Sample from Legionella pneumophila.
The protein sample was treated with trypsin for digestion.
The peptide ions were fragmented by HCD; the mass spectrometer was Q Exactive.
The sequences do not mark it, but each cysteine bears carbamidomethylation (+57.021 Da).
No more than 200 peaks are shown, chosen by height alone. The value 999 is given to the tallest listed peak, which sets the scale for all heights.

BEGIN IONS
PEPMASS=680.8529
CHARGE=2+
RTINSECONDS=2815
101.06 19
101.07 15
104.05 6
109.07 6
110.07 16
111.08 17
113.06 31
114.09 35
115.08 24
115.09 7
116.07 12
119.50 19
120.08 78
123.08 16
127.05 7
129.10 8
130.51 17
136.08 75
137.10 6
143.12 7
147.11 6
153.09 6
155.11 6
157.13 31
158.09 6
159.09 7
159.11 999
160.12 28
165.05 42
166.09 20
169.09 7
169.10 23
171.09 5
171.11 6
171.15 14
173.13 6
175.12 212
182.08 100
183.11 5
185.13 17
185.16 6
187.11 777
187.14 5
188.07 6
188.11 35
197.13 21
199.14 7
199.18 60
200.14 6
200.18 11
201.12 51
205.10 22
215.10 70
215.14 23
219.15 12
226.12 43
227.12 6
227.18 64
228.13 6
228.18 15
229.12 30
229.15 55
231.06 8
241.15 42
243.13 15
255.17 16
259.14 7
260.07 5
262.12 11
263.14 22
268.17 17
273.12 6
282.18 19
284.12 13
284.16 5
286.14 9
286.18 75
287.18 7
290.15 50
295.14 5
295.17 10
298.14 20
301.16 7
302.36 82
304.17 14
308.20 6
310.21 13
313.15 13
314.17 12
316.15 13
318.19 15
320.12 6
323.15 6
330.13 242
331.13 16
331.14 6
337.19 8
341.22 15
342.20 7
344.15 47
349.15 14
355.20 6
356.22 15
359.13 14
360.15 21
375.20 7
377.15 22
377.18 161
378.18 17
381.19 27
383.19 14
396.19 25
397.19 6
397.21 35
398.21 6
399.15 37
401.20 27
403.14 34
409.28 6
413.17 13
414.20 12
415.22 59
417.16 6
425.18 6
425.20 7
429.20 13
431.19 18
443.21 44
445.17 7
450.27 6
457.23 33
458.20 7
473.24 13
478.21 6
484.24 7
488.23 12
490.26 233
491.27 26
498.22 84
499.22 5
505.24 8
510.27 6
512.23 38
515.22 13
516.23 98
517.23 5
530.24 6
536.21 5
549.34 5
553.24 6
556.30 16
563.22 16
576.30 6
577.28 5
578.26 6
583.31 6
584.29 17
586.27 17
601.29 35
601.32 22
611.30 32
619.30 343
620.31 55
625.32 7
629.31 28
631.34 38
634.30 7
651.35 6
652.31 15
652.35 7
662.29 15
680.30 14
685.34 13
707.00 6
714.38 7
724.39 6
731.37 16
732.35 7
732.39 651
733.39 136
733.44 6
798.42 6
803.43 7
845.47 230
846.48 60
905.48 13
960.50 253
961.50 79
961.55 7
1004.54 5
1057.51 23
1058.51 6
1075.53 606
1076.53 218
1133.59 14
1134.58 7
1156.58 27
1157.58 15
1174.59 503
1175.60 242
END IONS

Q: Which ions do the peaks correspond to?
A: 158.09 -> y(1)-17; 159.11 -> a(2); 160.12 -> a(2) M+1; 169.10 -> b(2)-18; 171.15 -> VV-28 internal; 173.13 -> LS-28 internal; 175.12 -> y(1); 183.11 -> LS-18 internal; 187.11 -> b(2); 188.11 -> b(2) M+1; 199.14 -> VV internal; 199.18 -> IL-28 internal; 200.18 -> IL-28 internal M+1; 201.12 -> LS internal; 215.10 -> VD internal; 215.14 -> LE-28 internal; 227.18 -> IL internal; 228.18 -> IL internal M+1; 229.12 -> DI internal; 231.06 -> DD internal; 243.13 -> LE internal; 268.17 -> b(3)-18; 273.12 -> y(2)-17; 286.18 -> b(3); 287.18 -> b(3) M+1; 290.15 -> y(2); 298.14 -> LSD-18 internal; 314.17 -> VVD internal; 316.15 -> LSD internal; 330.13 -> VDD internal; 331.13 -> VDD internal M+1; 342.20 -> DIL internal; 344.15 -> DDI internal; 356.22 -> ILE internal; 360.15 -> y(3)-17; 377.18 -> y(3); 378.18 -> y(3) M+1; 383.19 -> b(4)-18; 401.20 -> b(4); 429.20 -> VVDD internal; 443.21 -> VDDI internal; 457.23 -> DDIL internal; 473.24 -> y(4)-17; 488.23 -> a(5); 490.26 -> y(4); 491.27 -> y(4) M+1; 498.22 -> b(5)-18; 499.22 -> b(5)-18 M+1; 516.23 -> b(5); 517.23 -> b(5) M+1; 601.29 -> y(5)-18; 601.32 -> a(6); 611.30 -> b(6)-18; 619.30 -> y(5); 620.31 -> y(5) M+1; 629.31 -> b(6); 714.38 -> y(6)-18; 724.39 -> b(7)-18; 732.39 -> y(6); 733.39 -> y(6) M+1; 845.47 -> y(7); 846.48 -> y(7) M+1; 960.50 -> y(8); 961.50 -> y(8) M+1; 1057.51 -> y(9)-18; 1058.51 -> y(9)-18 M+1; 1075.53 -> y(9); 1076.53 -> y(9) M+1; 1156.58 -> y(10)-18; 1157.58 -> y(10)-18 M+1; 1174.59 -> y(10); 1175.60 -> y(10) M+1

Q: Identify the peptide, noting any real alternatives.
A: SVVDDILELSDR
How sure: high, 99%